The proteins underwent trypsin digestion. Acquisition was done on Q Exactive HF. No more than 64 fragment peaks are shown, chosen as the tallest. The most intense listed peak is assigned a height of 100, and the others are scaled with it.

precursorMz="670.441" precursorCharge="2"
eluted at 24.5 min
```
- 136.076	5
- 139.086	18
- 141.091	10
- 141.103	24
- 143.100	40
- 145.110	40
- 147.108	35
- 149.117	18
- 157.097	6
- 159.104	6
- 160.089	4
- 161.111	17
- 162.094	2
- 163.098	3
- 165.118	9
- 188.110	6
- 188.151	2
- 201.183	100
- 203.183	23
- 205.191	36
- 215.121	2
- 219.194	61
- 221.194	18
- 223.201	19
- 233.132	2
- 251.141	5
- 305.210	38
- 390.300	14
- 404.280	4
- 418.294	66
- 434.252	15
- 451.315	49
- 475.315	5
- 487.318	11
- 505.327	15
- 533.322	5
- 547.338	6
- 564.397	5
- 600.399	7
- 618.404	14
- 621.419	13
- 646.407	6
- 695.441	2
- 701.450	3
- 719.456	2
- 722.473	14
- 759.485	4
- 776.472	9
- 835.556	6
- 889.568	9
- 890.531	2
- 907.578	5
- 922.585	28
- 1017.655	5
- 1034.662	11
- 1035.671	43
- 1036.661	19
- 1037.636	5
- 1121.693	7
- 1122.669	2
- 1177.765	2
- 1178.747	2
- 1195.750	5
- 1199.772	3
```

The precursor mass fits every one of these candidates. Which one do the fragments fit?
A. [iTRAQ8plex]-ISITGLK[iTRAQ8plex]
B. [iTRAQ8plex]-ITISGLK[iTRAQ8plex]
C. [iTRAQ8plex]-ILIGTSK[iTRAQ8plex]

Chosen: A ([iTRAQ8plex]-ISITGLK[iTRAQ8plex]).

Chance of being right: 98%
Peak annotations:
- 305.210: cleaved tag
- 390.300: a1
- 418.294: b1
- 451.315: y1
- 487.318: b2-H2O
- 505.327: b2
- 564.397: y2
- 600.399: b3-H2O
- 618.404: b3
- 621.419: y3
- 701.450: b4-H2O
- 719.456: b4
- 722.473: y4
- 776.472: b5
- 835.556: y5
- 889.568: b6
- 922.585: y6